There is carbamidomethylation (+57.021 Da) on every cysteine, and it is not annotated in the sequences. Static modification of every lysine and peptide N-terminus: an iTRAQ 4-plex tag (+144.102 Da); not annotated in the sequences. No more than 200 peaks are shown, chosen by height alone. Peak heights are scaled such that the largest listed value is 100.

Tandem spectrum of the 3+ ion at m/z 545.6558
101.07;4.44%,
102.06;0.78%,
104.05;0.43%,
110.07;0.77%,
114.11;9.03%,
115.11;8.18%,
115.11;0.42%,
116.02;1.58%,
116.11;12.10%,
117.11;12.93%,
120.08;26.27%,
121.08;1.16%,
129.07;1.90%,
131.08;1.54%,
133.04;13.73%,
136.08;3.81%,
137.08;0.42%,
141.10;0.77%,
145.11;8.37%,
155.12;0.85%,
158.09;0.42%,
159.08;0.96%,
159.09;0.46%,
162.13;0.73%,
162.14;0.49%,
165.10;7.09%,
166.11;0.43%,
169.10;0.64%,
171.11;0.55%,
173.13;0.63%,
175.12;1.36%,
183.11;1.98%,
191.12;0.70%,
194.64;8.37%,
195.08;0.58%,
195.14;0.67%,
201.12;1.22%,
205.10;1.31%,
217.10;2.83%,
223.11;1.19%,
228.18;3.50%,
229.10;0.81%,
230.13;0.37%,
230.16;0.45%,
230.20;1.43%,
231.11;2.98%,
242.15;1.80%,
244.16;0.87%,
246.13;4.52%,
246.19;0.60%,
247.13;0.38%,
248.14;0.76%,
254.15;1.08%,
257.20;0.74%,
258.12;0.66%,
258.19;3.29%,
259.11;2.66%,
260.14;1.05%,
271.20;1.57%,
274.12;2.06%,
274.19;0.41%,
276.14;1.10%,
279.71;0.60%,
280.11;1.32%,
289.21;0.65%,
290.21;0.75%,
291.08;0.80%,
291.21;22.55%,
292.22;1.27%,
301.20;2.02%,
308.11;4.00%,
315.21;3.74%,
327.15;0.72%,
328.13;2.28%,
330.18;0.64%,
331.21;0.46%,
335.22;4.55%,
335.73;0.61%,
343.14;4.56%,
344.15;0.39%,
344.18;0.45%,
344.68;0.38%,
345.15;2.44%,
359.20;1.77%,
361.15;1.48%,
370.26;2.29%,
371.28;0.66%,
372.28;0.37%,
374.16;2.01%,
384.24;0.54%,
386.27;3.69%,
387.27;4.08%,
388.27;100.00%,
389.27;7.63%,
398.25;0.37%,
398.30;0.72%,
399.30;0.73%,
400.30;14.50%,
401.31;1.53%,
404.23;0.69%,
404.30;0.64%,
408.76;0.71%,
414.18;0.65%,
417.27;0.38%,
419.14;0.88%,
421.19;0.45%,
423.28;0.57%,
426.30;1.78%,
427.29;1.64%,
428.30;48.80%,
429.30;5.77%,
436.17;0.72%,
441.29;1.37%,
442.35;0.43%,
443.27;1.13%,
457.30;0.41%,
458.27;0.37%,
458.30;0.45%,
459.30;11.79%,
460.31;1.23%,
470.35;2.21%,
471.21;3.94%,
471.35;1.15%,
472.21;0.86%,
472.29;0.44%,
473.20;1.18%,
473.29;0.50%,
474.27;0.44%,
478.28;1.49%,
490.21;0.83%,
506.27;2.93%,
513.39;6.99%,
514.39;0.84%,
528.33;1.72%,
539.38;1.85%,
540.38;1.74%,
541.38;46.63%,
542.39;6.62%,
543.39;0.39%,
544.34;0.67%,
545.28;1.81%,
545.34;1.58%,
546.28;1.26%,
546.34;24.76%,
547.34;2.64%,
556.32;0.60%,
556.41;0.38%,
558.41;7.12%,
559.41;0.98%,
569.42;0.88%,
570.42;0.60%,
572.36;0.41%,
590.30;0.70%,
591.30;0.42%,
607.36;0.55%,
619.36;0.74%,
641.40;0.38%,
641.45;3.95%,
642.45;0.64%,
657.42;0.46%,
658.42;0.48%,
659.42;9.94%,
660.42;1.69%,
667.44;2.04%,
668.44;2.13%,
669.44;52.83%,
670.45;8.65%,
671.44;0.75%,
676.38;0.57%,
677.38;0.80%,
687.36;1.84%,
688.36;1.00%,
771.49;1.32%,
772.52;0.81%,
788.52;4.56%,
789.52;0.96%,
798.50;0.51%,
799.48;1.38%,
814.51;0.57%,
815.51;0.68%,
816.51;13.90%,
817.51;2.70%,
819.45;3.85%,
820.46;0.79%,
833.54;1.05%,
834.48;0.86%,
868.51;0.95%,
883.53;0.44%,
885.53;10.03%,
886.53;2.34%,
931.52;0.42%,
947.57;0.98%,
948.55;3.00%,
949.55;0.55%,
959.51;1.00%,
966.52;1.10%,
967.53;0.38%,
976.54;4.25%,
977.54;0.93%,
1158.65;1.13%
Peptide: IGLIQFCLSAPK (very high, 99%)
Mods: only the fixed ones
Elemental formula: C70[13C]6H127N17[15N]2O18S
Calculated monoisotopic mass: 1633.9469 Da
Cleavages seen: 10 of 11
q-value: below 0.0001
Protein's organism: Mus musculus
Neutral mass: 1633.946 Da
Order not fixed by the main ion series: L8-S9
Assigned peaks: imm. Q (101.07) | reporter ion (114.11) | reporter ion (115.11) | reporter ion (115.11) | reporter ion (116.11) | reporter ion (117.11) | imm. F (120.08) | imm. F isotope (121.08) | SA-CO internal (131.08) | imm. C(cam) (133.04) | AP-CO internal (141.10) | cleaved tag (145.11) | SA internal (159.08) | AP internal (169.10) | GL internal (171.11) | LS-CO internal (173.13) | LS-H2O internal (183.11) | y2++ (194.64) | y2++ isotope (195.14) | LS internal (201.12) | y3++ (230.16) | a1 (230.20) | IQ internal (242.15) | CL-CO internal (246.13) | CL-CO internal isotope (247.13) | QF-CO internal (248.14) | b1 (258.19) | CL internal (274.12) | y1-NH3 (274.19) | QF internal (276.14) | FC-CO internal (280.11) | y1 (291.21) | y1 isotope (292.22) | FC internal (308.11) | b2 (315.21) | CLS-H2O internal (343.14) | CLS-H2O internal isotope (344.15) | CLS internal (361.15) | y2-H2O (370.26) | y2 (388.27) | y2 isotope (389.27) | a3 (400.30) | a3 isotope (401.31) | FCL internal (421.19) | b3 (428.30) | b3 isotope (429.30) | QFC internal (436.17) | y3-H2O (441.29) | y3 (459.30) | y3 isotope (460.31) | a4 (513.39) | a4 isotope (514.39) | y4-H2O (528.33) | b4 (541.38) | b4 isotope (542.39) | b4 2nd isotope (543.39) | y5 (659.42) | y5 isotope (660.42) | b5 (669.44) | b5 isotope (670.45) | b5 2nd isotope (671.44) | a6 (788.52) | a6 isotope (789.52) | b6-H2O (798.50) | b6-NH3 (799.48) | b6 (816.51) | b6 isotope (817.51) | y6 (819.45) | y6 isotope (820.46) | a7 (948.55) | a7 isotope (949.55) | b7-NH3 (959.51) | y7 (966.52) | y7 isotope (967.53) | b7 (976.54) | b7 isotope (977.54) | b9-H2O (1158.65)

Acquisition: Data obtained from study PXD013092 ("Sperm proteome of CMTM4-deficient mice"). Organism(s): Mus musculus. Sample conditions: material: sperm; itraq mix: Cmtm4 knockout and wild type. Protein cleavage by trypsin. Instrument | Q Exactive.